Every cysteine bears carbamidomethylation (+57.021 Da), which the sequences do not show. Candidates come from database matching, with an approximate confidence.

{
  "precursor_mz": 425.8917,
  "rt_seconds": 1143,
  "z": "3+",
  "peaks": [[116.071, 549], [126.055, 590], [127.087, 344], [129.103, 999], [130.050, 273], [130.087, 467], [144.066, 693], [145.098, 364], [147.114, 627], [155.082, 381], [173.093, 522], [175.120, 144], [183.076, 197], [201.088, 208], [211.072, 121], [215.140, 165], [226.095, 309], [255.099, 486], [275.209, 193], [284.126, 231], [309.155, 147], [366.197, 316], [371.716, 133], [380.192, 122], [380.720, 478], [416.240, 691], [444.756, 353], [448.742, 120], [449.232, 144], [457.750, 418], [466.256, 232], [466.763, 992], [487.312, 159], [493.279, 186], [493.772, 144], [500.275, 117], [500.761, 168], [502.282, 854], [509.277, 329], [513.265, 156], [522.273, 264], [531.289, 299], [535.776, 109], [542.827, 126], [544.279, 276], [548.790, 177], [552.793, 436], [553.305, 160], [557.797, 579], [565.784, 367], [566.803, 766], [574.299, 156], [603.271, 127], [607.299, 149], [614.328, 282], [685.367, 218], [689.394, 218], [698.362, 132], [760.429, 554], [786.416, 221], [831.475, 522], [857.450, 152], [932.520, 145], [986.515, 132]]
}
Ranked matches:
1. [Acetyl]-TEATAAEREKK, probability 99%
Intensity explained: 58%
Bond coverage: 8 of 10
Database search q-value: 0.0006
Protein: Coagulation factor XIII A chain (F13A1, A0A6J0TAC9)
Position in protein: 2-12
Organism: Pogona vitticeps
Order taken from the database: E7-E9
Ions assigned: y1-H2O = 129.103, y8 2+ = 466.763, y9 2+ = 502.282, y10 2+ = 566.803, b1 = 144.066, y7 2+ = 416.240, y1 = 147.114, y10-H2O 2+ = 557.797, y6 = 760.429, a1 = 116.071, y7 = 831.475, internal AT = 173.093, b2-H2O = 255.099, y6 2+ = 380.720, y1-NH3 = 130.087, internal AT-H2O = 155.082, internal AT-CO = 145.098, y5 = 689.394, internal EA = 201.088, internal EA-H2O = 183.076, y2 = 275.209, y9-H2O 2+ = 493.279, y8 = 932.520, y9-NH3 2+ = 493.772, y6-H2O 2+ = 371.716

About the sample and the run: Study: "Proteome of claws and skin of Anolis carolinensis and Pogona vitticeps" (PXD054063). Species in the dataset: Anolis carolinensis and Pogona vitticeps. Experimental condition: material: back skin. Proteins were subjected to digestion with trypsin. Mass spectrometer Orbitrap Exploris 480, fragmentation HCD.